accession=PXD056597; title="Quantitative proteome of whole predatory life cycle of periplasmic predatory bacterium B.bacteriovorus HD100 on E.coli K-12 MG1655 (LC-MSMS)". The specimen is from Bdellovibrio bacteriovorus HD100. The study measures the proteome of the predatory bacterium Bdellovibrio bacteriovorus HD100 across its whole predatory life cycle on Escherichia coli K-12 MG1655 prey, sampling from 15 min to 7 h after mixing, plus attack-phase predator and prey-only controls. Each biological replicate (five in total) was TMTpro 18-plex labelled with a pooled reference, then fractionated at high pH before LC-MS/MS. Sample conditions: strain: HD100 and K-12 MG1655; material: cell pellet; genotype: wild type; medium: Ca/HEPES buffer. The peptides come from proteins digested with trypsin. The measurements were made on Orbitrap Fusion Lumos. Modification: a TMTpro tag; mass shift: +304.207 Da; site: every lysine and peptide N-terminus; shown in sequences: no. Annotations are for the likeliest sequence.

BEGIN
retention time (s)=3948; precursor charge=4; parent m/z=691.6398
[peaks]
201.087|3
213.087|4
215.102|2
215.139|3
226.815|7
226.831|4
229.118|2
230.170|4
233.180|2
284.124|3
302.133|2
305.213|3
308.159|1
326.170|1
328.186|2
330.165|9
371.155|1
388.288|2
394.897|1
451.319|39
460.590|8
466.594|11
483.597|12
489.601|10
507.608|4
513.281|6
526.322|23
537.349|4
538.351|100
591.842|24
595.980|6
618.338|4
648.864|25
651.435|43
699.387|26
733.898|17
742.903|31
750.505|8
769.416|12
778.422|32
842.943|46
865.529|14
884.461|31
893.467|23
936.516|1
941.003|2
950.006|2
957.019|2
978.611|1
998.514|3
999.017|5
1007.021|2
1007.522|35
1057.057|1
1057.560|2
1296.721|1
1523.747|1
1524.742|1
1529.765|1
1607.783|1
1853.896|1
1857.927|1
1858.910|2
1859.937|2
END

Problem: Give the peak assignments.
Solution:
mz,ion
451.319,y1 +K
538.351,y2 +S
651.435,y3 +L
750.505,y4 +V
865.529,y5 +D
978.611,y6 +I
526.322,b4++
591.842,b5++ +M
1296.721,b6 +N
648.864,b6++
699.387,b7++ +T
742.903,b8++ +S
778.422,b9++ +A
842.943,b10++ +E
893.467,b11++ +T
950.006,b12++ +I
1007.522,b13++ +D
1057.057,b14++ +V
733.898,b8-H2O++
769.416,b9-H2O++
884.461,b11-H2O++
941.003,b12-H2O++
998.514,b13-H2O++
999.017,b13-NH3++
201.087,internal AE
215.102,internal DV
215.139,internal TI
229.118,internal ID
284.124,internal AET-H2O
302.133,internal AET
328.186,internal IDV
330.165,internal TID
305.213,tag ion
1057.560,b14++ isotope

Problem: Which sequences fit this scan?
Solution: EKGQMNTSAETIDVLSK
Assignment confidence: near certain

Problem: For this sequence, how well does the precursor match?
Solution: Calc. m/z 691.6399, error -0.2 ppm.

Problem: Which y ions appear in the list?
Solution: y1, y2, y3, y4, y5 and y6.